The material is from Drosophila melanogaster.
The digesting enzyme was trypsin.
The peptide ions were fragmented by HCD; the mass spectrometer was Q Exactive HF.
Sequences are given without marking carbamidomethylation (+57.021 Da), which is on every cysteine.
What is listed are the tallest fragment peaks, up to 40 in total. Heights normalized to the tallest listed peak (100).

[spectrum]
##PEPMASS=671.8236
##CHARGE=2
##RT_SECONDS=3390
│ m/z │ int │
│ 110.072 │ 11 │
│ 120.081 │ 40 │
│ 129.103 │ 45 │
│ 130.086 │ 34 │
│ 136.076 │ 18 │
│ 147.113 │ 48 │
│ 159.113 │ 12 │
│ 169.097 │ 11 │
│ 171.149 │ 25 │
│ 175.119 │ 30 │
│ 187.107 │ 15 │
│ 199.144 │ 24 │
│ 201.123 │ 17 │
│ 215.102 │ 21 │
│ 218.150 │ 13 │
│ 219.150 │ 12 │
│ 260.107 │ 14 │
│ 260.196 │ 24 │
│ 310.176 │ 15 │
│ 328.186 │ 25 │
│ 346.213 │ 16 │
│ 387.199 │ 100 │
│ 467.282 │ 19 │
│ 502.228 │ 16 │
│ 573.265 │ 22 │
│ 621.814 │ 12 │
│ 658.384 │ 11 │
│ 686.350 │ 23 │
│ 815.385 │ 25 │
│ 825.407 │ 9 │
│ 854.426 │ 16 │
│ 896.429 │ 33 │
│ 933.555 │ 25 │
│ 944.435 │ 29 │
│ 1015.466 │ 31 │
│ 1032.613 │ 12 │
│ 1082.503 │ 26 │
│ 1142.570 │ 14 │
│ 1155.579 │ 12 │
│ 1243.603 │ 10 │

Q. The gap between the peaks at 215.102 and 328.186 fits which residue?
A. A difference of 113.084 is observed; it matches leucine or isoleucine (L/I), residue mass 113.084.

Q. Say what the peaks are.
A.
y1 +R: 175.119
y3 +PD: 387.199
y4 +D: 502.228
y5 +A: 573.265
y6 +L: 686.350
y7 +E: 815.385
y8 +E: 944.435
y9 +A: 1015.466
y11 +DL: 1243.603
b2 +VD: 215.102
b3 +L: 328.186
b3-H2O: 310.176
a2: 187.107

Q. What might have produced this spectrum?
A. VDLAEELADPDR (prob. 0.90)

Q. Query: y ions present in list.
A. y1, y3, y4, y5, y6, y7, y8, y9 and y11.

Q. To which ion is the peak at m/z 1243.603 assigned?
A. At m/z 1243.603: y11, corresponding to the last 11 residues (DLAEELADPDR), charge 1+.

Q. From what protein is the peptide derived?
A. Dynamin-like GTPase OPA1, mitochondrial (Opa1, A1Z9N0), residues 480 to 491 (other genes whose proteins hold it: 1).

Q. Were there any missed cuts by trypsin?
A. No missed cleavages.